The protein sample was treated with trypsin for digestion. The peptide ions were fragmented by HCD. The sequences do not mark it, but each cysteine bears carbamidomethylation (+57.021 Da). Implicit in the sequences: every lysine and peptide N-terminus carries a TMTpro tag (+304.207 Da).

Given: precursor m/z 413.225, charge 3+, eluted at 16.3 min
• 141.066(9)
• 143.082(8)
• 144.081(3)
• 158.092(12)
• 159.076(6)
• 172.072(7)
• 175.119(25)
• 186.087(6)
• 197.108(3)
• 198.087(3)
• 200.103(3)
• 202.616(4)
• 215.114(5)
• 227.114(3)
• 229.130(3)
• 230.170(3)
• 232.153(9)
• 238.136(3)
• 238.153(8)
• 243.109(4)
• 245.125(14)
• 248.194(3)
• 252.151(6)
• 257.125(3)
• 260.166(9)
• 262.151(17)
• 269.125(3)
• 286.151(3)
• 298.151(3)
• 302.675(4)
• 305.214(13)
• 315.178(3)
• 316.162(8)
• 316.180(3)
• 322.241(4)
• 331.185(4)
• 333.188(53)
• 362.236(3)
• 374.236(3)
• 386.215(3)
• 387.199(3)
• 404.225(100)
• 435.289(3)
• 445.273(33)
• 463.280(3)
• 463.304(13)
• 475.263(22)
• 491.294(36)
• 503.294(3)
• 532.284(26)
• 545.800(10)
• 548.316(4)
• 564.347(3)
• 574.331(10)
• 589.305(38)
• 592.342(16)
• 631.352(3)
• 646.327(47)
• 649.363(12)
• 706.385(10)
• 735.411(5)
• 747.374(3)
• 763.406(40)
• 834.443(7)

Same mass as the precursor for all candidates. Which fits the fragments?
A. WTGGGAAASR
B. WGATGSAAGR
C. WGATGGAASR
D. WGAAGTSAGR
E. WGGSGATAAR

WTGGGAAASR, listed as A. b and y ions matched: 17 for A, 4 for B, 9 for C, 4 for D and 4 for E.

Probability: 99%
What each peak is:
ion	m/z
y1 +R	175.119
y2 +S	262.151
y3 +A	333.188
y4 +A	404.225
y4²⁺	202.616
y5 +A	475.263
y5²⁺	238.136
y6 +G	532.284
y7 +G	589.305
y7³⁺	197.108
y8 +G	646.327
y9 +T	747.374
b1 +W	491.294
b2 +T	592.342
b3 +G	649.363
b4 +G	706.385
b5 +G	763.406
b6 +A	834.443
y1-NH3	158.092
y2-NH3	245.125
y3-H2O	315.178
y3-NH3	316.162
y4-H2O	386.215
y4-NH3	387.199
y5-H2O²⁺	229.130
y7-H2O²⁺	286.151
b2-H2O	574.331
b3-H2O	631.352
a1	463.304
a2	564.347
a5	735.411
TG-H2O internal	141.066
AA internal	143.082
TG internal	159.076
GGG internal	172.072
GGA internal	186.087
GAA internal	200.103
GGGA internal	243.109
GGAA internal	257.125
whole tag	305.214